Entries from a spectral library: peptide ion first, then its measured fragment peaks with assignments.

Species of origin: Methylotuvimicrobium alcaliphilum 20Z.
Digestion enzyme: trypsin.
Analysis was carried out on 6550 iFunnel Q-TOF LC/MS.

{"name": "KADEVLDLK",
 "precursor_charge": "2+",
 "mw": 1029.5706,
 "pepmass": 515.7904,
 "peaks": [[72.080,9,"imm V"],[84.072,61],[86.096,59,"imm L/I"],[129.102,58,"y(1)-H2O"],[147.111,43,"y(1)"],[148.057,10],[155.084,9],[200.138,10,"b(2)"],[213.159,8],[228.136,10],[242.182,15],[245.078,11],[247.128,12],[260.191,100,"y(2)"],[261.183,28],[284.196,10],[286.174,8],[315.165,9,"b(3)"],[383.264,8],[399.226,13],[428.222,9],[440.151,13],[442.238,8],[457.226,8,"int(DEVL)"],[465.261,10],[488.255,10],[488.856,10],[506.788,15,"p-H2O(2+)"],[507.255,34],[507.778,24],[508.270,29],[517.779,21],[518.251,48],[518.762,9],[549.749,10],[771.387,47,"b(7)"],[824.427,12],[846.458,8],[902.480,33,"y(8)"],[917.488,9]]}
Confidence in the match: 0.99

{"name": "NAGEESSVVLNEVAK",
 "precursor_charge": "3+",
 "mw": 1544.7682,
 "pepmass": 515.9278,
 "peaks": [[72.081,100,"imm V"],[73.083,4,"imm V isotope"],[86.096,38,"imm L/I"],[87.054,6,"a(1)"],[143.117,7],[147.111,6,"y(1)"],[158.093,8,"a(2)"],[159.094,7],[177.086,6],[185.164,7,"int(VL-CO)"],[186.087,7,"b(2)"],[199.165,10],[213.159,6,"int(VL)"],[218.150,6,"y(2)"],[227.176,4],[243.120,6],[272.166,3],[300.171,6],[311.614,3],[320.160,4],[357.249,4],[378.660,4],[385.244,6],[386.733,3,"y(7)(2+)"],[387.219,6],[446.262,6,"y(4)"],[486.304,4],[501.192,5,"b(5)"],[513.133,4],[518.295,16],[560.305,20,"y(5)"],[639.239,4],[657.247,11,"b(7)-H2O"],[673.390,34,"y(6)"],[675.322,7],[734.382,4],[756.313,8,"b(8)-H2O"],[772.457,23,"y(7)"],[774.322,3,"b(8)"],[871.530,3,"y(8)"]]}
Confidence in the match: 0.99